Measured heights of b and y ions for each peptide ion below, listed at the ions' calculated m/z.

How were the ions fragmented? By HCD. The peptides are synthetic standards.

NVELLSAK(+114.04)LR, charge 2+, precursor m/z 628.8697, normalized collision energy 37
175.119:0.190 = y1
214.119:0.730 = b2
288.203:0.090 = y2
343.161:0.620 = b3
456.245:0.080 = b4
530.341:0.130 = y3
601.378:0.270 = y4
688.410:1.000 = y5
801.494:0.780 = y6
914.578:0.530 = y7
1043.621:0.740 = y8

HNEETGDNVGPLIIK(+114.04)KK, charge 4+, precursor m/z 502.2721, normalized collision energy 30
147.113:0.120 = y1
252.109:0.140 = b2
275.208:0.060 = y2
306.125:0.050 = b5^2+
372.261:0.050 = y5^2+
381.152:0.160 = b3
477.329:0.290 = y7^2+
498.704:0.040 = b9^2+
505.840:1.000 = y8^2+
510.194:0.320 = b4
517.346:0.120 = y3
555.374:0.220 = y9^2+
611.242:0.080 = b5
612.395:0.140 = y10^2+
630.430:0.210 = y4
668.263:0.100 = b6
669.909:0.060 = y11^2+
698.420:0.090 = y12^2+
743.514:0.170 = y5
783.290:0.170 = b7
856.598:0.090 = y6
897.333:0.180 = b8
953.651:0.090 = y7
1010.672:0.110 = y8

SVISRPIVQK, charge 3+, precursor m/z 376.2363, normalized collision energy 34
147.113:1.000 = y1
187.108:0.627 = b2
244.166:0.045 = y4^2+
275.171:0.164 = y2
374.240:0.179 = y3
414.259:0.522 = y7^2+
470.801:0.866 = y8^2+
584.377:0.239 = y5
740.478:0.060 = y6
827.510:0.448 = y7

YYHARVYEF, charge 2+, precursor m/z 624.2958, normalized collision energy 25
166.086:0.090 = y1
295.129:0.040 = y2
327.134:0.060 = b2
346.169:0.010 = b5^2+
395.703:0.040 = b6^2+
458.192:0.030 = y3
461.233:1.000 = y7^2+
464.193:0.190 = b3
477.235:0.090 = b7^2+
535.230:0.030 = b4
541.756:0.620 = b8^2+
542.764:0.190 = y8^2+
557.261:0.010 = y4
691.331:0.040 = b5
713.362:0.070 = y5
784.399:0.340 = y6
790.399:0.090 = b6
921.458:0.420 = y7
953.463:0.140 = b7
1082.505:0.130 = b8
1084.521:0.030 = y8

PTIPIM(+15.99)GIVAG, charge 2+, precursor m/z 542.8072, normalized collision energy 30
147.076:0.860 = y2
199.108:0.090 = b2
246.145:0.380 = y3
312.192:0.190 = b3
409.245:0.080 = b4
522.329:0.260 = b5
669.364:0.400 = b6
726.385:1.000 = b7
839.470:0.820 = b8
938.538:0.310 = b9

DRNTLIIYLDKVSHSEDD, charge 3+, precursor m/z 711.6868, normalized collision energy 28
134.045:0.222 = y1
249.072:0.222 = y2
413.743:0.222 = b7^2+
458.704:0.167 = y8^2+
465.146:0.111 = y4
495.274:0.222 = b8^2+
516.217:0.111 = y9^2+
600.310:0.278 = b5
602.205:0.167 = y5
689.237:0.222 = y6
713.394:0.944 = b6
722.912:0.222 = b12^2+
766.428:0.167 = b13^2+
826.478:1.000 = b7
834.957:0.389 = b14^2+
878.473:0.167 = b15^2+
916.401:0.167 = y8
989.541:0.444 = b8
1031.428:0.500 = y9
1102.625:0.111 = b9
1144.512:0.222 = y10
1307.575:0.167 = y11

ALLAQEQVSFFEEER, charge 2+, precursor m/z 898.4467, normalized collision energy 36
175.119:0.340 = y1
185.128:1.000 = b2
298.213:0.520 = b3
304.162:0.330 = y2
369.250:0.100 = b4
433.204:0.210 = y3
497.308:0.030 = b5
562.247:0.130 = y4
626.351:0.020 = b6
709.315:0.210 = y5
856.384:0.180 = y6
943.416:0.700 = y7
1042.484:0.320 = y8
1170.543:0.300 = y9
1299.585:0.330 = y10
1427.644:0.160 = y11
1498.681:0.160 = y12
1611.765:0.040 = y13

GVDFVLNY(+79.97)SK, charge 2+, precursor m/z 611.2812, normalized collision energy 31
147.113:0.030 = y1
157.097:0.250 = b2
234.145:0.050 = y2
272.124:0.430 = b3
402.189:0.010 = y6^2+
419.193:0.170 = b4
477.174:0.180 = y3
518.261:0.050 = b5
591.217:0.450 = y4
704.302:1.000 = y5
803.370:0.520 = y6
950.438:0.210 = y7
1065.465:0.300 = y8

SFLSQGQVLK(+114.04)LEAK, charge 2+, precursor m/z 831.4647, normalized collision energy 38
147.113:0.140 = y1
218.150:0.330 = y2
235.108:1.000 = b2
347.193:0.160 = y3
348.192:0.210 = b3
435.224:0.060 = b4
460.277:0.370 = y4
620.304:0.030 = b6
702.414:0.360 = y5
815.499:0.360 = y6
914.567:0.200 = y7
1042.625:0.080 = y8
1099.647:0.300 = y9
1227.706:0.020 = y10
1314.738:0.100 = y11
1315.737:0.050 = b11

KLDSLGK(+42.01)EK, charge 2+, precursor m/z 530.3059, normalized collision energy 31
147.113:0.172 = y1
242.186:0.121 = b2
276.155:0.101 = y2
357.213:0.121 = b3
444.245:0.020 = b4
446.261:0.091 = y3
503.282:0.323 = y4
557.329:0.061 = b5
614.351:0.030 = b6
616.366:0.131 = y5
703.398:0.364 = y6
784.456:0.101 = b7
818.425:1.000 = y7
913.499:0.172 = b8
931.509:0.767 = y8

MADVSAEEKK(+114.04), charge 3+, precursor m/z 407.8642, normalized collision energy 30
131.081:0.210 = y1^2+
203.085:0.500 = b2
261.156:0.290 = y1
318.112:0.610 = b3
389.251:0.380 = y2
504.212:0.060 = b5
510.254:0.110 = y8^2+
518.293:0.360 = y3
647.336:0.360 = y4
718.373:0.400 = y5
805.405:1.000 = y6
904.473:0.050 = y7

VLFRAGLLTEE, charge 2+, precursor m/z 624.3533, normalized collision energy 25
148.060:0.420 = y1
213.160:0.310 = b2
277.103:0.360 = y2
360.228:0.020 = b3
378.151:0.500 = y3
379.240:0.020 = b7^2+
435.782:0.080 = b8^2+
486.305:0.180 = b9^2+
491.235:0.130 = y4
516.329:0.110 = b4
518.277:0.030 = y9^2+
550.827:0.140 = b10^2+
574.819:0.020 = y10^2+
587.366:0.060 = b5
604.319:0.030 = y5
644.388:0.070 = b6
661.340:0.020 = y6
732.377:0.030 = y7
757.472:0.410 = b7
870.556:1.000 = b8
888.479:0.120 = y8
971.604:0.800 = b9
1035.547:0.430 = y9
1100.646:0.360 = b10
1148.631:0.050 = y10

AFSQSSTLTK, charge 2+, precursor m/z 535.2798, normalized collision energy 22
147.113:0.030 = y1
219.113:0.430 = b2
248.160:0.050 = y2
306.145:0.090 = b3
361.245:0.020 = y3
382.711:0.020 = y7^2+
426.227:0.300 = y8^2+
434.203:0.040 = b4
462.292:0.030 = y4
499.761:0.140 = y9^2+
521.235:0.020 = b5
549.324:0.090 = y5
636.356:0.270 = y6
764.415:0.150 = y7
851.447:1.000 = y8

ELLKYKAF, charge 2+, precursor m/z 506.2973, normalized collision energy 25
166.086:0.680 = y1
237.123:0.510 = y2
243.134:0.600 = b2
328.692:0.040 = y5^2+
356.218:0.130 = b3
365.218:0.150 = y3
385.234:0.440 = y6^2+
423.758:0.370 = b7^2+
441.776:0.380 = y7^2+
484.313:0.060 = b4
528.282:0.500 = y4
647.376:0.130 = b5
656.377:0.660 = y5
769.461:1.000 = y6
775.471:0.190 = b6
846.508:0.310 = b7
882.545:0.040 = y7